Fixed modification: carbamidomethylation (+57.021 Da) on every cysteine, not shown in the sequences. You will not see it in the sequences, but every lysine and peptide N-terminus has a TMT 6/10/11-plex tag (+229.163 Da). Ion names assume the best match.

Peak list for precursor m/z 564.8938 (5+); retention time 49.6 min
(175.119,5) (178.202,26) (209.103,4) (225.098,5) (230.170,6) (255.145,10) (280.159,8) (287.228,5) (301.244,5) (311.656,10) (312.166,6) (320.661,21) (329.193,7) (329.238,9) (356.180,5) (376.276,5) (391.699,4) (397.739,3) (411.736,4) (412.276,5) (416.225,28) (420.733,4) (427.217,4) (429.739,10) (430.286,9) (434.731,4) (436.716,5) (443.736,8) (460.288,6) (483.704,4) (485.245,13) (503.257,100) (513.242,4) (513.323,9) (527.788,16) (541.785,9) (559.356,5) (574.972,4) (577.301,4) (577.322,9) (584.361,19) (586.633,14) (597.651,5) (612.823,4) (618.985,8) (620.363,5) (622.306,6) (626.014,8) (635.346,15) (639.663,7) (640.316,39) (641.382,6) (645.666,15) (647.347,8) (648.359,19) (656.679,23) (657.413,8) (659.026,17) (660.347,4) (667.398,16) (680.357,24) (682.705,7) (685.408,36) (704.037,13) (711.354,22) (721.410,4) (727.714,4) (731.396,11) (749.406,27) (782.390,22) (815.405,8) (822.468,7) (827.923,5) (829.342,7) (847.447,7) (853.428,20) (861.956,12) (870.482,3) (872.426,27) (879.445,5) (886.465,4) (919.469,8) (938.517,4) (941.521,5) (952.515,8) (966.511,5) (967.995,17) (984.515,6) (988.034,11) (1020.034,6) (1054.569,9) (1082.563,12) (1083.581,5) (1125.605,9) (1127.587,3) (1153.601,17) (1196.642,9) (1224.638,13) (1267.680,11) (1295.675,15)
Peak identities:
175.119 → y1 +R
329.193 → y3 +GP
416.225 → y4 +S
503.257 → y5 +S
640.316 → y6 +H
320.661 → y6^2
711.354 → y7 +A
356.180 → y7^2
782.390 → y8 +A
391.699 → y8^2
853.428 → y9 +A
427.217 → y9^2
966.511 → y10 +L
861.956 → y17^2
574.972 → y17^3
919.469 → y18^2 +D
967.995 → y19^2 +P
645.666 → y19^3
329.238 → b1 +V
430.286 → b2 +T
577.322 → b3 +M(ox)
648.359 → b4 +A
749.406 → b5 +T
886.465 → b6 +H
443.736 → b6^2
879.445 → b14^2
586.633 → b14^3
618.985 → b15^3 +P
984.515 → b16^2 +L
656.679 → b16^3
1020.034 → b17^2 +A
680.357 → b17^3
704.037 → b18^3 +A
727.714 → b19^3 +A
255.145 → y2-17
312.166 → y3-17
485.245 → y5-18
622.306 → y6-18
311.656 → y6-18^2
412.276 → b2-18
513.323 → b3-64
584.361 → b4-64
685.408 → b5-64
731.396 → b5-18
822.468 → b6-64
434.731 → b6-18^2
1082.563 → b19-17^2
301.244 → a1
620.363 → a4
721.410 → a5
209.103 → internal-AH
225.098 → internal-HS
230.170 → whole tag
Suggested sequence: VTM(ox)ATHPDGFRLEGPLAAAHSSGPR
Confidence in the match: secure, 99%
Also possible: none found
Calculated monoisotopic mass: 2819.4340 Da
Precursor mass error: -0.5 ppm
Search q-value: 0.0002
Measured neutral mass: 2819.433 Da
Stretches of unproven order: G9-G14, G23-P24

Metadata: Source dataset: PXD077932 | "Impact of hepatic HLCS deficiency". This sample is of Mus musculus origin. Conditions of this sample: run type: fraction series; material: liver; genotype: Hlcs floxed; time: 24 h fasted; tmt mix: eGFP-injected control and iCre-injected Hlcs liver knockout; fraction: 4. Proteolytic enzyme: trypsin. Recorded with HCD fragmentation (instrument: Orbitrap Fusion Lumos).